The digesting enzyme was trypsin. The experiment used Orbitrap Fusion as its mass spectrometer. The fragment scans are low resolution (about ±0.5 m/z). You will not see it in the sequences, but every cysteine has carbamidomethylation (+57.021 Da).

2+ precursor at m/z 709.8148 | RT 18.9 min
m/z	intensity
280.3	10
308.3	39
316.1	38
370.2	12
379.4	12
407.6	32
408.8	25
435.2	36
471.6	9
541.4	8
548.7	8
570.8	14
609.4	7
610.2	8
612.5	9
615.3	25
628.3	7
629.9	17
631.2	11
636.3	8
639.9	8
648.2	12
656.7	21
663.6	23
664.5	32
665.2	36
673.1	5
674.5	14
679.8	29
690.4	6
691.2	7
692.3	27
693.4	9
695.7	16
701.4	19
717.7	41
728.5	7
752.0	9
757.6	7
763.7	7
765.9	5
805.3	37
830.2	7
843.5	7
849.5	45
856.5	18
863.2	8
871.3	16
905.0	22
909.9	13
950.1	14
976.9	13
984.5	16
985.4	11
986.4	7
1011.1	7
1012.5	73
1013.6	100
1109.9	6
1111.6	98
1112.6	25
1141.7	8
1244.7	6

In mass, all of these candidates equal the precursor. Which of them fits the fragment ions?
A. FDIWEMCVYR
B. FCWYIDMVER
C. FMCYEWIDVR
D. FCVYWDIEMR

D, namely FCVYWDIEMR. How many b and y ions does each candidate match? 4 for A, 4 for B, 4 for C and 12 for D.

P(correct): 0.99
Fragment matches:
mz,ion
280.3,a2
308.3,b2
379.4,a3
435.2,y3
636.3,y9^2+
663.6,y5
728.5,a5
843.5,a6
849.5,y6
871.3,b6
984.5,b7
985.4,b7 iso1
1012.5,y7
1111.6,y8
1112.6,y8 iso1
1244.7,b9